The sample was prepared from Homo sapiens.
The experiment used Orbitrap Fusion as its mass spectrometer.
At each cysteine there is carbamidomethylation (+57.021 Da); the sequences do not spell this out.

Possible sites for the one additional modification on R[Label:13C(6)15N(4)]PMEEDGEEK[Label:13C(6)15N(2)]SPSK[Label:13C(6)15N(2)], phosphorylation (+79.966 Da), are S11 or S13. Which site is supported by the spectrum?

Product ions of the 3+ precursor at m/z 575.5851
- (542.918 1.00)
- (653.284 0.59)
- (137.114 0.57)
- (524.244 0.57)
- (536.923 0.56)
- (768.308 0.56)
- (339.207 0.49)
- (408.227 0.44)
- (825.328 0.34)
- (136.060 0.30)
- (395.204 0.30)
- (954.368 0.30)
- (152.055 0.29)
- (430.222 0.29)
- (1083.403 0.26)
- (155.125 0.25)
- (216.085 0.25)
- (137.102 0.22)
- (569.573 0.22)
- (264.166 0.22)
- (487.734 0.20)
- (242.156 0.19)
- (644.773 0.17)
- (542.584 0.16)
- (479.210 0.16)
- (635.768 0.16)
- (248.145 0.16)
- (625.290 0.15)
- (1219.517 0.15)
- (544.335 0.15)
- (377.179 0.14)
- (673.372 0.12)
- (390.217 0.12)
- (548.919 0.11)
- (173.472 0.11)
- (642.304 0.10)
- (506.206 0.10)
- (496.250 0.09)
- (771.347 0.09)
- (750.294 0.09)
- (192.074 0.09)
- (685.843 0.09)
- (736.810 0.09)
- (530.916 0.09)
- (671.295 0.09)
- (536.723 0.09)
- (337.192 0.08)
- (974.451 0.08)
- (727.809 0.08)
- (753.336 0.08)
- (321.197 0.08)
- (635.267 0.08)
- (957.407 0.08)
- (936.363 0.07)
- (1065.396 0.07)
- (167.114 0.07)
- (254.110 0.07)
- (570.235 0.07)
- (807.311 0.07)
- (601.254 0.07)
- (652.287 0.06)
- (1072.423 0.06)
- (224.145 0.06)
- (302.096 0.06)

Site: S11. Peptide: R[Label:13C(6)15N(4)]PMEEDGEEK[Label:13C(6)15N(2)]S[Phospho]PSK[Label:13C(6)15N(2)]. Compatible with y2 at 242.156 and y3 at 339.207: S11. Not compatible: S13.

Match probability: 99%
Peaks accounted for: y1-18 = 137.114, y1 = 155.125, y2-18 = 224.145, y2 = 242.156, b4-17^2+ = 254.110, b2 = 264.166, int EDG = 302.096, y3-18 = 321.197, y6-98^2+ = 337.192, y3 = 339.207, y6-18^2+ = 377.179, b3 = 395.204, y4-98 = 408.227, y8-98^2+ = 430.222, y8^2+ = 479.210, y9-98^2+ = 487.734, a4 = 496.250, y4 = 506.206, b4 = 524.244, y9^2+ = 536.723, parent-98^3+ = 542.918, y5-98 = 544.335, parent-18^3+ = 569.573, y5-17 = 625.290, b5-18 = 635.267, y5 = 642.304, b11-98^2+ = 644.773, b5 = 653.284, y6-98 = 673.372, b13-98^2+ = 736.810, b6-18 = 750.294, y6-18 = 753.336, b6 = 768.308, y6 = 771.347, b7-18 = 807.311, b7 = 825.328, b8-18 = 936.363, b8 = 954.368, y8 = 957.407, y9-98 = 974.451, b9-18 = 1065.396, y9 = 1072.423, b9 = 1083.403, b10 = 1219.517